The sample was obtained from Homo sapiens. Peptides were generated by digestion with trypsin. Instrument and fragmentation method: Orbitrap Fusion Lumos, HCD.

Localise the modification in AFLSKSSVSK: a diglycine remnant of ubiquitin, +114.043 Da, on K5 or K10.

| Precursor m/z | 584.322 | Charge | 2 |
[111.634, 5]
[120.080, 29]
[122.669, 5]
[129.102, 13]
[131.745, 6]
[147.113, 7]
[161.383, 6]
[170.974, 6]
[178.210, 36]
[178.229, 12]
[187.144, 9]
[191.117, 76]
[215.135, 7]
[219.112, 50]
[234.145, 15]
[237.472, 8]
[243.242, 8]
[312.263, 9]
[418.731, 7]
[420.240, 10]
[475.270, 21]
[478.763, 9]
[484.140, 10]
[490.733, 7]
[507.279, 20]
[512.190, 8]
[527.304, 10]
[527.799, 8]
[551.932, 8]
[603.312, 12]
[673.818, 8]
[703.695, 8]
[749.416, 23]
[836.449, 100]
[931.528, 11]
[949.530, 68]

The modification resides on K5; written in full, AFLSK[+114.0429]SSVSK. Fits K5, not K10: y(2) at 234.145, y(4) at 420.240 and y(5) at 507.279.

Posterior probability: 0.99
Marked peaks: 120.08 [F immonium], 129.10 [y(1)-H2O], 147.11 [y(1)], 191.12 [a(2)], 219.11 [b(2)], 234.15 [y(2)], 418.73 [y(7)++], 420.24 [y(4)], 475.27 [y(8)++], 507.28 [y(5)], 749.42 [y(6)], 836.45 [y(7)], 931.53 [y(8)-H2O], 949.53 [y(8)]